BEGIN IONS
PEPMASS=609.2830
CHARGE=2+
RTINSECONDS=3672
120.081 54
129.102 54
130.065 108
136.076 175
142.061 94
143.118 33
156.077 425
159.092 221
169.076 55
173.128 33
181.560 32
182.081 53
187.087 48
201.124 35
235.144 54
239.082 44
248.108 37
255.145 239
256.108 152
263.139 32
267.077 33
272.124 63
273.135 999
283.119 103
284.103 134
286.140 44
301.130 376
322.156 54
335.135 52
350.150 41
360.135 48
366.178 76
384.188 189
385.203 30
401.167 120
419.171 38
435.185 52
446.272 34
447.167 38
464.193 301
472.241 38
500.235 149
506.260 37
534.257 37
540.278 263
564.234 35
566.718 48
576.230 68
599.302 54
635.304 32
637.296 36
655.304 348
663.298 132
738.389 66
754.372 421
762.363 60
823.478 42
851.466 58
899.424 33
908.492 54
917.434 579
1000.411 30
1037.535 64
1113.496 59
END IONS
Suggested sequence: NWYVDGVEVH
Match confidence: very high
Alternative assignments: none close
PTMs: none
Molecular formula: C56H76N14O17
Explained intensity: 72%
Bond coverage: 7 of 9
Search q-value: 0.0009
Observed mass: 1216.551 Da
Specificity: one end was not made by the enzyme
Marked peaks:
  156.077 y1
  255.145 y2
  384.188 y3
  540.278 y5
  655.304 y6
  754.372 y7
  917.434 y8
  301.130 b2
  464.193 b3
  366.178 y3-H2O
  637.296 y6-H2O
  899.424 y8-H2O
  283.119 b2-H2O
  284.103 b2-NH3
  447.167 b3-NH3
  273.135 a2
  235.144 int YV-CO
  263.139 int YV
  272.124 int VDG
  286.140 int GVE
  322.156 int WY-CO
  350.150 int WY
  401.167 int DGVE
  435.185 int YVDG
  136.076 imm. Y
  159.092 imm. W

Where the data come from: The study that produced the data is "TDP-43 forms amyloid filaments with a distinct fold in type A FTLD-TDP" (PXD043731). organism=Homo sapiens. Enzyme: chymotrypsin. Instrument = Orbitrap Eclipse; fragmentation = HCD.